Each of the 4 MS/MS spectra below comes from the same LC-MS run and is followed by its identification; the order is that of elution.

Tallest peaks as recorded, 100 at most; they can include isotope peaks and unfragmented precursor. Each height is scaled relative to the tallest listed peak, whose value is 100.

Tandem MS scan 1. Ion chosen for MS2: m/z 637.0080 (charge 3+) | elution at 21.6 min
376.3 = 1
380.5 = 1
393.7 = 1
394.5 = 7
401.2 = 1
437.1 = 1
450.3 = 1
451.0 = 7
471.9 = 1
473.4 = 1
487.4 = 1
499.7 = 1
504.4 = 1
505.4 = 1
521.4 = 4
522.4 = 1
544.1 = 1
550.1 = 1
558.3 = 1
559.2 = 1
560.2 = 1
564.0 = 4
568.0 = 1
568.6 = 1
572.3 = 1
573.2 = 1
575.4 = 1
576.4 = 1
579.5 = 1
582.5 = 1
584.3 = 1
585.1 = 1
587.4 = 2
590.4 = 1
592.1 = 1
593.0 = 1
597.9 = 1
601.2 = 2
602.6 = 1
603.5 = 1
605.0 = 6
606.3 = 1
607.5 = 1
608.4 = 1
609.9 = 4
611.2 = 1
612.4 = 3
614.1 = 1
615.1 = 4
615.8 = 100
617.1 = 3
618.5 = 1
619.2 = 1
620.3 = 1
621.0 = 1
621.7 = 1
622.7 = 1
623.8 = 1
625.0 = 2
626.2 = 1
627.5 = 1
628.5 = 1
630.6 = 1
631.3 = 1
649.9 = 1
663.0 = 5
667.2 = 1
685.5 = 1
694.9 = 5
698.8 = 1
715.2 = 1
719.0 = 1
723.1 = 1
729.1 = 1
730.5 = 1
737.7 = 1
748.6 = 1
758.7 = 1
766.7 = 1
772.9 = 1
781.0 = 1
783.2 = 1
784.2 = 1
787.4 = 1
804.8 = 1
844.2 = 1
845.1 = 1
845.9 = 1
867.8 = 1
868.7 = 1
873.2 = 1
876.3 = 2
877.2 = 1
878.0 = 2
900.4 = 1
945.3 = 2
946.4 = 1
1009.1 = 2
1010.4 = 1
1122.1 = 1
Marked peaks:
- y5, 521.4
- b3 2+ +(tmt)-AK(tmt)E, 394.5
- b4 2+ +L, 451.0
- b6 2+ +PE, 564.0
- b8 2+ +M(ox)D, 694.9
- y5 M+1, 522.4
Putative IDs:
1) (tmt)-AK(tmt)ELPEM(ox)DATSSR, probability 0.90
Precursor error: -0.3 ppm
Share of listed intensity explained: 13%
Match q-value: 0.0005
Protein: C-Jun-amino-terminal kinase-interacting protein 3 (MAPK8IP3, Q9UPT6)
Position in protein: 760-772
Residues the ladder does not order: A1-E3, P5-E6, M7-D8, A9-R13

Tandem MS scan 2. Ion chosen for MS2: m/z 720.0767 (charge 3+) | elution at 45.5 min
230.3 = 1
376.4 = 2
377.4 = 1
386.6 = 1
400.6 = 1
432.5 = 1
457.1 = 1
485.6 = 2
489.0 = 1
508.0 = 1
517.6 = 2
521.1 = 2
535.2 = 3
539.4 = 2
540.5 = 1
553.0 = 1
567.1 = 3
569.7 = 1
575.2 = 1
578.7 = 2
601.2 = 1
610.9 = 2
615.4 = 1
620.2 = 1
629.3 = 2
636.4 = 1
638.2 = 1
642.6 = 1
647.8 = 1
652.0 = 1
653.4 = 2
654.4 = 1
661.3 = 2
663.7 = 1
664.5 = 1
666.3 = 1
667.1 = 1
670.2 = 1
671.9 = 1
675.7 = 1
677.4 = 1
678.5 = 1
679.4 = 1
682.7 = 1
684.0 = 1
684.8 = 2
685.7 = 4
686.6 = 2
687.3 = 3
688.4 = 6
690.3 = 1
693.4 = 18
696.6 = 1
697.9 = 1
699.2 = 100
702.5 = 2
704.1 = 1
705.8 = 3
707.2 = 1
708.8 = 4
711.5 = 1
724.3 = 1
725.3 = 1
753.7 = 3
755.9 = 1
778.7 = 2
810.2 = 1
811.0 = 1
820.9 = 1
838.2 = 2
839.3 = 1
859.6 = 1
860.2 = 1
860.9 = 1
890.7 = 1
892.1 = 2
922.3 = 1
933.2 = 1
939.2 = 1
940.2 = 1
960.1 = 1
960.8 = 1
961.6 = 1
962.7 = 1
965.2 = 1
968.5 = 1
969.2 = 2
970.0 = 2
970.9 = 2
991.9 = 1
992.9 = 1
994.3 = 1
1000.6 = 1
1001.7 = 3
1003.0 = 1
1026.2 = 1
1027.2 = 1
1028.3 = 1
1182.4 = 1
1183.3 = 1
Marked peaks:
- y3 +NYK(tmt), 653.4
- b6 2+, 567.1
- b10 2+, 753.7
- y3 M+1, 654.4
Putative IDs:
1) (tmt)-M(ox)K(tmt)ELGVSTNANYK(tmt), probability 0.90
Precursor error: +0.5 ppm
Share of listed intensity explained: 4%
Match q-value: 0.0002
Protein: Ubiquitin-like domain-containing CTD phosphatase 1 (UBLCP1, Q8WVY7)
Position in protein: 194-206
Residues the ladder does not order: M1-V6, S7-A10, N11-K13

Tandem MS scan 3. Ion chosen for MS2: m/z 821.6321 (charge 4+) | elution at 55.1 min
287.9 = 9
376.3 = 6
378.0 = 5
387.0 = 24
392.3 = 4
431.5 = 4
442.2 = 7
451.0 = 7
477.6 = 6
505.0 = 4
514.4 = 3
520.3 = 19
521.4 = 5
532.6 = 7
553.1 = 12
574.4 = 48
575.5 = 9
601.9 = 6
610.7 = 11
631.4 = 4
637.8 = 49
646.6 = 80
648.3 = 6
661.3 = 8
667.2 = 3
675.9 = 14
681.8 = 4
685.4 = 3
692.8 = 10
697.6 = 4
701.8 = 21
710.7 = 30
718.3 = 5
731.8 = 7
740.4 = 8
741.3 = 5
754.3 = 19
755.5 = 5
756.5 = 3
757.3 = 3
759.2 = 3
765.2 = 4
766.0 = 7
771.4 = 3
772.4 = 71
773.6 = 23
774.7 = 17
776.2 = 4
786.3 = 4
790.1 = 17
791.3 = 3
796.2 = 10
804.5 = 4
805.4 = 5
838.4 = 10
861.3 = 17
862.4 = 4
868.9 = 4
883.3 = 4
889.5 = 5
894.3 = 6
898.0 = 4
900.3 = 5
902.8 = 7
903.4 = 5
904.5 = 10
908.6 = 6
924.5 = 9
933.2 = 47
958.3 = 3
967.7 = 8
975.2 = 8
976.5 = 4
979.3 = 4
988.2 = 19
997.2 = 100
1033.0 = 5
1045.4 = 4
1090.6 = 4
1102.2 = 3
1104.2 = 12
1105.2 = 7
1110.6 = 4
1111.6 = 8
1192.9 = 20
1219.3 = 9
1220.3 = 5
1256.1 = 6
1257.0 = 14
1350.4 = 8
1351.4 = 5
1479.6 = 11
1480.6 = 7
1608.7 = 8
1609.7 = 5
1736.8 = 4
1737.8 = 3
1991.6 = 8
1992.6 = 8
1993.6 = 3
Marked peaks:
- y1 +K(tmt), 376.3
- y3 +PT, 574.4
- y3 2+, 287.9
- y5 +PT, 772.4
- y5 2+, 387.0
- y9 2+, 646.6
- y10 2+ +Q, 710.7
- y12 2+ +QQ, 838.4
- y14 2+ +EE, 967.7
- y15 2+ +M, 1033.0
- y16 2+ +D, 1090.6
- b5, 661.3
- b7 +EA, 861.3
- b8 +N, 975.2
- b10 +ED, 1219.3
- b11 +M, 1350.4
- b11 2+, 675.9
- b12 +E, 1479.6
- b12 2+, 740.4
- b13 +E, 1608.7
- b14 +Q, 1736.8
- b14 2+, 868.9
- b15 2+ +Q, 933.2
- b16 2+ +Q, 997.2
- b19 2+ +PMY, 1192.9
- b20 2+ +Q, 1257.0
- y5-H2O, 754.3
- b16-H2O 2+, 988.2
- y3 M+1, 575.5
- y5-H2O M+1, 755.5
- y5 M+1, 773.6
- b7 M+1, 862.4
- b10 M+1, 1220.3
- b11 M+1, 1351.4
- b12 M+1, 1480.6
- b13 M+1, 1609.7
- b14 M+1, 1737.8
Putative IDs:
1) (tmt)-GSGTEEANEDMEEQQQPMYQPTPTK(tmt), probability 0.99
Precursor error: -2.1 ppm
Share of listed intensity explained: 60%
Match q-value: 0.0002
Protein: Large neutral amino acids transporter small subunit 2 (SLC7A8, Q9UHI5)
Position in protein: 501-525
Residues the ladder does not order: G1-E5, E6-A7, P17-Y19, P21-T22, P23-T24

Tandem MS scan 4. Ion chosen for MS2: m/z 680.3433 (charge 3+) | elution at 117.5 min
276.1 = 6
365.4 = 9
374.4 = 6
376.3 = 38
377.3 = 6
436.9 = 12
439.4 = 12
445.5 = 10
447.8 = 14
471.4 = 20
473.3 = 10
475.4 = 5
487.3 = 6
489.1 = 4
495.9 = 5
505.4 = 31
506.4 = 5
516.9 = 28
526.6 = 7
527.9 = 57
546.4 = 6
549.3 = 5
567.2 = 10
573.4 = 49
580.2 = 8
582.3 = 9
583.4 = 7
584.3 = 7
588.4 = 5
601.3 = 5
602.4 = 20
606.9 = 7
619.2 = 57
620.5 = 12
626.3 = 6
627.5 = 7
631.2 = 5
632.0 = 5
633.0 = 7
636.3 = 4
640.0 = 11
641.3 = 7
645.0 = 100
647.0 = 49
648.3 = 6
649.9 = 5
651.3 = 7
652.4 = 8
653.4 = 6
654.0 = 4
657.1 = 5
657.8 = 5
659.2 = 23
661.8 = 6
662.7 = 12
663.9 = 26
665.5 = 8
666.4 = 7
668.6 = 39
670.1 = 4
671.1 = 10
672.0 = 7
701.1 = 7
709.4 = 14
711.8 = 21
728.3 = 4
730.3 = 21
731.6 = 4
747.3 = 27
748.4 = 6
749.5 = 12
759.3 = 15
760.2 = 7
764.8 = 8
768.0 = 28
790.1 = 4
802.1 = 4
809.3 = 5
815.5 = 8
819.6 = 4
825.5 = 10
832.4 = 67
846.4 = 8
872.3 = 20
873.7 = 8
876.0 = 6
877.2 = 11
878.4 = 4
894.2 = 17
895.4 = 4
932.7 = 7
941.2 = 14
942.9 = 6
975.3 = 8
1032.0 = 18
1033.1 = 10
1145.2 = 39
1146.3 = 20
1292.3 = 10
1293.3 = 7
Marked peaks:
- y1 +K(tmt), 376.3
- y2 +E, 505.4
- y3 +N, 619.2
- y5 +FQ, 894.2
- y5 2+, 447.8
- b4, 709.4
- b5 +Y, 872.3
- b6 2+ +C(cam), 516.9
- b7 +L, 1145.2
- b7 2+, 573.4
- b8 +F, 1292.3
- b8 2+, 647.0
- b10 2+ +QN, 768.0
- b11 2+ +E, 832.4
- y3-H2O, 601.3
- y4-NH3, 730.3
- y4 or y9 2+, 747.3
- y1 M+1, 377.3
- y2 M+1, 506.4
- y5 M+1, 895.4
- b7 M+1, 1146.3
- b8 M+1, 1293.3
Putative IDs:
1) (tmt)-VGC(cam)YYC(cam)LFQNEK(tmt), probability 0.99
Precursor error: +1.1 ppm
Share of listed intensity explained: 40%
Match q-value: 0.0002
Protein: Protein Njmu-R1 (C17orf75, Q9HAS0)
Position in protein: 122-133
Residues the ladder does not order: V1-Y4

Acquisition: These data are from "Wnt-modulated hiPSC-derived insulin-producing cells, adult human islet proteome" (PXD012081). The sample under study is from Homo sapiens. Recorded for this sample: run type: fraction series; material: hiPSC-derived pancreatic endocrine cells and adult pancreatic islets (mixed in TMT pool); extract: basic pH reversed-phase peptide fraction. The sample was digested using trypsin. The peptide ions were fragmented by CID; the mass spectrometer was Orbitrap Fusion. Fragment tolerance: 0.5 m/z.